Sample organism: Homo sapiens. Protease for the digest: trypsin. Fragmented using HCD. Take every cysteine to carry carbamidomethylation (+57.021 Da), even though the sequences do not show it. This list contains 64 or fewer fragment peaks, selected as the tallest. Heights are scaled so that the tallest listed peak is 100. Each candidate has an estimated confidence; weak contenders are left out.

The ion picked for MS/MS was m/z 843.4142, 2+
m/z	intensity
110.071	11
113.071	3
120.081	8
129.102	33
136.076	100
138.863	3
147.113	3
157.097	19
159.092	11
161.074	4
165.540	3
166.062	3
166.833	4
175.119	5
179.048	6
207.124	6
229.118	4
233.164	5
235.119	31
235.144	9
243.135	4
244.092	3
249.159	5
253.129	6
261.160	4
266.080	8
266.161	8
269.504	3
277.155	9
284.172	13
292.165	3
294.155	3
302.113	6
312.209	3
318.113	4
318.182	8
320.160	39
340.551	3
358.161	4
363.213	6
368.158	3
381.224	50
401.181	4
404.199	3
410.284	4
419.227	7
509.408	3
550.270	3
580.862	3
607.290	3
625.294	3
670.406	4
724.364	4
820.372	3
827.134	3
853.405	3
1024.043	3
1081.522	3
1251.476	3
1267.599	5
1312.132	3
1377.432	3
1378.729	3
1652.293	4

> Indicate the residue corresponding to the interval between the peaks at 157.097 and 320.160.
The residue mass of tyrosine (Y) is 163.063, which matches the gap of 163.063.

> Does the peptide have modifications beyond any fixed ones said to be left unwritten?
Yes, record carbamylation on the N-terminus.

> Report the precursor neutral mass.
Subtract 1.00728 from the m/z and multiply the result by 2: 1684.814 Da.

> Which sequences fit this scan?
[+43.0058]-LYVWDLEVEDPHK [confident, 99%]

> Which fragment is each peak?
H immonium: 110.071
a1: 129.102
Y immonium: 136.076
y1: 147.113
b1: 157.097
W immonium: 159.092
internal PH-CO: 207.124
internal DL: 229.118
internal PH: 235.119
internal LE: 243.135
y2-H2O: 266.161
y2: 284.172
a2: 292.165
internal WD: 302.113
b2: 320.160
internal DLE: 358.161
y3-H2O: 363.213
y3: 381.224
internal VWD: 401.181
b3: 419.227
y5-H2O: 607.290
y5: 625.294
y6: 724.364
y7: 853.405
y9: 1081.522
y10: 1267.599

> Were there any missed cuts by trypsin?
It has none.

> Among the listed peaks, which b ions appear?
b1, b2 and b3.

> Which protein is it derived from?
Polycomb protein EED (EED, O75530), residues 386 to 398.